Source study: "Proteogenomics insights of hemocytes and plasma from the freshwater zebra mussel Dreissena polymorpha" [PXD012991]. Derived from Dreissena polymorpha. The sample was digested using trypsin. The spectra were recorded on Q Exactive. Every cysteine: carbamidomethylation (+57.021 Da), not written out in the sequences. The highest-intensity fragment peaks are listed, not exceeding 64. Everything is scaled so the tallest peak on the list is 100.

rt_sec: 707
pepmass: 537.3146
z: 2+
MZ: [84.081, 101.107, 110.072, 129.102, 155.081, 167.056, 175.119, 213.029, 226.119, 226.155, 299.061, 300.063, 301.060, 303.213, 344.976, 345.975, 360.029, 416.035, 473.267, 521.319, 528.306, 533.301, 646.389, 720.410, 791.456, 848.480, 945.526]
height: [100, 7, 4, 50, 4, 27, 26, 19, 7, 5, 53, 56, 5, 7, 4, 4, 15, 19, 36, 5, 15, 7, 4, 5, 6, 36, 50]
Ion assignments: {"84.081": "immonium K-NH3", "945.526": "y9", "473.267": "y9^2+", "848.480": "y8", "175.119": "y1", "528.306": "prec-H2O^2+", "303.213": "y2", "101.107": "a1", "226.119": "PGA internal", "791.456": "y7", "521.319": "y4", "226.155": "b2", "720.410": "y6"}
Possible identities:
1) KPGAQAAFKR 0.99
Formula: C48H80N16O12; Intensity explained: 53%; Bonds covered: 7 of 9; Measured neutral mass: 1072.615 Da